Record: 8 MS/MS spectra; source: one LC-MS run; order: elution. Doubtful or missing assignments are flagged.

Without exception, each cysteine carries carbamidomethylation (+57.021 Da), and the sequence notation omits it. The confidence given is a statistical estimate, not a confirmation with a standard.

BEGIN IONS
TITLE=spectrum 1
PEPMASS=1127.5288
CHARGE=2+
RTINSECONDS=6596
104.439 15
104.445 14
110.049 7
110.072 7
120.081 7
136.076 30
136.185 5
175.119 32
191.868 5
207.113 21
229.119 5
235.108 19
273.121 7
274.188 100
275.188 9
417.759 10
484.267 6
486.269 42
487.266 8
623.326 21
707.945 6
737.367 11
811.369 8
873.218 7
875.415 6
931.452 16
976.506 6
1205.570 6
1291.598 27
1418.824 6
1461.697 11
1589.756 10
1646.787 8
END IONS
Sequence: AYLDGSGGAAVSCLGHNHPDVR isolated at M+1
Probability correct: 99%
Could also be: none found
Ion assignments:
ion	m/z
y2	274.188
y4	486.269
y1	175.119
imm(Y)	136.076
y11	1291.598
a2	207.113
y5	623.326
b2	235.108
y8	931.452
y6	737.367
y13	1461.697
y15	1589.756
y16	1646.787
internal-SGGA	273.121
imm(H)	110.072
internal-LD	229.119

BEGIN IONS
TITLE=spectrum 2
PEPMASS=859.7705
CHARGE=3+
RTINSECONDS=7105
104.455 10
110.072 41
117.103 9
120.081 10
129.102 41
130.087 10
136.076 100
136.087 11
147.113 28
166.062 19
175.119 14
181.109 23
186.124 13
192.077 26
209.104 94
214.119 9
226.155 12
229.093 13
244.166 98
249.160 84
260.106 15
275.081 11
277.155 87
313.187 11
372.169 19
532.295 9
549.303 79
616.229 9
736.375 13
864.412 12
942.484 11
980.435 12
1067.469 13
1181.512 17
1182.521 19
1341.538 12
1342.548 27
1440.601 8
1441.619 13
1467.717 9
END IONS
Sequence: AHYEN[+0.9840]GKKHDIEIVAINDLGDPK
Probability correct: 80%
Could also be: another sequence or form (prob. 20%)
Ion assignments:
ion	m/z
imm(Y)	136.076
y2	244.166
b2	209.104
imm(H)	110.072
y1-18	129.102
y1	147.113
a2	181.109
b10+i	1182.521
b3	372.169
b10	1181.512
internal-GK	186.124
y2-18	226.155
y9	942.484
y1-17	130.087
b5	616.229

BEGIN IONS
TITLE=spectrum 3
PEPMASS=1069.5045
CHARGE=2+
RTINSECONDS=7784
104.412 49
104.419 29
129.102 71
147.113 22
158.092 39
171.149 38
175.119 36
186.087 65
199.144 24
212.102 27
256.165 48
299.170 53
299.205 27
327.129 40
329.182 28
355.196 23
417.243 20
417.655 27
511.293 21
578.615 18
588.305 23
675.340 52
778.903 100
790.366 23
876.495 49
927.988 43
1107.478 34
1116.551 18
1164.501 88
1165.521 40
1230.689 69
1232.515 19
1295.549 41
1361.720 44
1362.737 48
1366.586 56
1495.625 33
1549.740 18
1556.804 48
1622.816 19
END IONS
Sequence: VVGATTLEAMGSTEDSGNAQAK isolated at M+1
Probability correct: 99%
Could also be: none found
Ion assignments:
ion	m/z
y12	1164.501
y1-18	129.102
y14	1366.586
y7	675.340
b3	256.165
y13	1295.549
a2	171.149
y11	1107.478
y15	1495.625
y3-17	329.182
b2	199.144
y6	588.305
y8	790.366
y1	147.113
b6-18	511.293
y4	417.243

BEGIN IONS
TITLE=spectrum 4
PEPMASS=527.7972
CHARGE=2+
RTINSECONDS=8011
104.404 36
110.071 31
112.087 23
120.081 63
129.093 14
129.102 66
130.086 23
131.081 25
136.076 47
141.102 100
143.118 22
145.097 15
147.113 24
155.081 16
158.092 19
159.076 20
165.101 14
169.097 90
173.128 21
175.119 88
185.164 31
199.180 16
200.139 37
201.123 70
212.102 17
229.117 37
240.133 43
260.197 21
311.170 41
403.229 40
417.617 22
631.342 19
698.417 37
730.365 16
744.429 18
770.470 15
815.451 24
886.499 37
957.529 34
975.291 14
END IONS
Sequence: PAAAILDIDR
Probability correct: 99%
Could also be: none found
Ion assignments:
ion	m/z
a2	141.102
b2	169.097
y1	175.119
internal-LD-28	201.123
b3	240.133
b4	311.170
y3	403.229
y8	886.499
internal-LD	229.117
y9	957.529
y7	815.451
imm(R-17)	112.087
y1-17	158.092
y5	631.342
y6	744.429

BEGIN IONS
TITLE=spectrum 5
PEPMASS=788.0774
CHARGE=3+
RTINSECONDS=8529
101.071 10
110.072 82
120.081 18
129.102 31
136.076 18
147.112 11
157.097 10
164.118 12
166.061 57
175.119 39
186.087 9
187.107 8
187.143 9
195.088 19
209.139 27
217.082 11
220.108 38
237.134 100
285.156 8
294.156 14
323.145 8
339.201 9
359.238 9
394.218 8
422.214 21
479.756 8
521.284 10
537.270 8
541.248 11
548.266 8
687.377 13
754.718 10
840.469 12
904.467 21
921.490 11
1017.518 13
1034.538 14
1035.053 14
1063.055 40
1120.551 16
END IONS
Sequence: VHGGAVVAQLAGIDDRDQAEALR isolated at M+1
Probability correct: 90%
Could also be: none found
Ion assignments:
ion	m/z
b2	237.134
imm(H)	110.072
y21^2	1063.055
y1	175.119
a2	209.139
b5	422.214
internal-HG	195.088
b3	294.156
y20^2	1034.538
y6	687.377
y22^3	754.718
b6	521.284
imm(Q)	101.071
internal-GGA	186.087
y3	359.238
internal-GGAV	285.156
y9^2	537.270
a5	394.218
internal-HGGA	323.145
y8^2	479.756

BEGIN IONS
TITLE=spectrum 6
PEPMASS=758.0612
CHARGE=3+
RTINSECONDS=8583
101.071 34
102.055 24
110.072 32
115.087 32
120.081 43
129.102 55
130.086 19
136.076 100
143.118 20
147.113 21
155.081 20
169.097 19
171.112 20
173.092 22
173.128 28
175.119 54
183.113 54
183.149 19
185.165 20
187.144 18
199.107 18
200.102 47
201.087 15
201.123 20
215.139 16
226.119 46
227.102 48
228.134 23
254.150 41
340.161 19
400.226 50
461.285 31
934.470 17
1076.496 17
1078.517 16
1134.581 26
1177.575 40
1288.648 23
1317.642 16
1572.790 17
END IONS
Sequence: VTAAGVAEPGANVTVNFPDGTRK isolated at M+1
Probability correct: 90%
Could also be: none found
Ion assignments:
ion	m/z
y1-18	129.102
b2-18	183.113
b5	400.226
internal-AAG	200.102
internal-PGA	226.119
imm(F)	120.081
b3-18	254.150
y4	461.285
a2	173.128
y10	1134.581
imm(E)	102.055
internal-AGV	228.134
y1	147.113
b2	201.123
y1-17	130.086
internal-PGAN	340.161
y8	934.470
y15	1572.790

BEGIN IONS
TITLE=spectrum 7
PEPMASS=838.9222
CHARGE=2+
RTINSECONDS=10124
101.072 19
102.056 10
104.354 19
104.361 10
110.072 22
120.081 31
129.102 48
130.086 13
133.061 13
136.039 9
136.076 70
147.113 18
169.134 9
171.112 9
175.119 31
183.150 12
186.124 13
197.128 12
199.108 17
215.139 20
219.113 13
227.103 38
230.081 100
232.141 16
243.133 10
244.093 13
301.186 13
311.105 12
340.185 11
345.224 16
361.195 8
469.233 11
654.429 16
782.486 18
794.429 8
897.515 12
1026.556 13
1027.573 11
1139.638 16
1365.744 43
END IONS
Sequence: YM[+15.9949]PELEDQPIVIGR isolated at M+1
Probability correct: 99%
Could also be: none found
Ion assignments:
ion	m/z
imm(Y)	136.076
y12	1365.744
y1	175.119
imm(Q)	101.072
y7	782.486
y3	345.224
y6	654.429
y10	1139.638
y2	232.141
y9	1026.556
b2	311.105
y8	897.515
internal-PEL	340.185
imm(E)	102.056

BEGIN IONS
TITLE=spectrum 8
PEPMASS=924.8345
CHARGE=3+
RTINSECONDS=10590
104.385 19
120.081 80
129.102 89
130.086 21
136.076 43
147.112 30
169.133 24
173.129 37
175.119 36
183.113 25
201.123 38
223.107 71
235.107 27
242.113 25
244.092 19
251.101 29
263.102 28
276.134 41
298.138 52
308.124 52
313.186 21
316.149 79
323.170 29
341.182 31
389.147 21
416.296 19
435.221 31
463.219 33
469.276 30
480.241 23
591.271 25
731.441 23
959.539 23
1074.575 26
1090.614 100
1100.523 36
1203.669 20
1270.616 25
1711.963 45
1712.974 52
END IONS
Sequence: VTDFQPGSVKPLAEVKDEVVSEIRK isolated at M+2
Probability correct: 85%
Could also be: VTDFQ[+0.9840]PGSVKPLAEVKDEVVSEIRK isolated at M+1 (prob. 5%)
Ion assignments (best match):
ion	m/z
y20^2	1090.614
y1-18	129.102
imm(F)	120.081
b3	316.149
b3-18	298.138
y15+i	1712.974
y15	1711.963
internal-FQ	276.134
b2	201.123
a2	173.129
b4	463.219
internal-PGSV	341.182
a4	435.221
y1	147.112
internal-PGSVK	469.276
internal-DF	263.102
internal-DF-28	235.107
y9	1074.575
b2-18	183.113
internal-PGS	242.113
b5	591.271
y6	731.441
y8	959.539
y1-17	130.086
y3	416.296

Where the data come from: The sample material stems from Bordetella bronchiseptica. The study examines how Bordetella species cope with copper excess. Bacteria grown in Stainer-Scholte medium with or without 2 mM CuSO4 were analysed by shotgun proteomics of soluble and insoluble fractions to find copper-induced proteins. Conditions of this sample: material: cells; medium: Stainer-Scholte medium. Proteins were proteolysed with trypsin. Instrument for these spectra: Q Exactive.